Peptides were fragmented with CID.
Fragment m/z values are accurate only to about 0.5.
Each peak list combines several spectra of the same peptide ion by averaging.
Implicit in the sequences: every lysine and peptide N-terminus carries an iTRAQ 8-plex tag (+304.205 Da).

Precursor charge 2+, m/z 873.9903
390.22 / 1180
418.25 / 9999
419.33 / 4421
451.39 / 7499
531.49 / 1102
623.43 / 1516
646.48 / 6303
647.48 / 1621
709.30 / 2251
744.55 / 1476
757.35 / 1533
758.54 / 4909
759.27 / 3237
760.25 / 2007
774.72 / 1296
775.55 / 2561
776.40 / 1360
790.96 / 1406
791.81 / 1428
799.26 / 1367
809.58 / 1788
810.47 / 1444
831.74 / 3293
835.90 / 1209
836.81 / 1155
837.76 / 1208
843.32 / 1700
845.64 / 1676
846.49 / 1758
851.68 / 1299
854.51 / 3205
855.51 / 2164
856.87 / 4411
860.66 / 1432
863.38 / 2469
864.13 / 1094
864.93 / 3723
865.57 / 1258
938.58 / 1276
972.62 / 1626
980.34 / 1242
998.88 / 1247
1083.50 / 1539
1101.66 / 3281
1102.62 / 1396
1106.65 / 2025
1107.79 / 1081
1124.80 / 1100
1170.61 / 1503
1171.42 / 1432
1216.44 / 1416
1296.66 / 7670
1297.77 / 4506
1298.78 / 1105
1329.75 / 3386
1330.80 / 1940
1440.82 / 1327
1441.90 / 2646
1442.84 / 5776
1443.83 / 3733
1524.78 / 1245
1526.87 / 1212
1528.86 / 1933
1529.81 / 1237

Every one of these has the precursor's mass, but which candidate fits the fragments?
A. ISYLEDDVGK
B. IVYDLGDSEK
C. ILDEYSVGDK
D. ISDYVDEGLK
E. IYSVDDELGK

Answer: C, ILDEYSVGDK.

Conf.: 0.99
Annotated peaks: 418.25: b1+, 1296.66: b9+, 451.39: y1+, 646.48: b3+, 1297.77: b9+ iso1, 864.93: prec-H2O++, 1329.75: y9+, 1101.66: y7+, 775.55: b4+, 1106.65: b7-H2O+, 1330.80: y9+ iso1, 809.58: y5+, 972.62: y6+, 647.48: b3+ iso1, 623.43: y3+, 1102.62: y7+ iso1, 776.40: b4+ iso1, 938.58: b5+, 531.49: b2+, 1124.80: b7+, 1107.79: b7-H2O+ iso1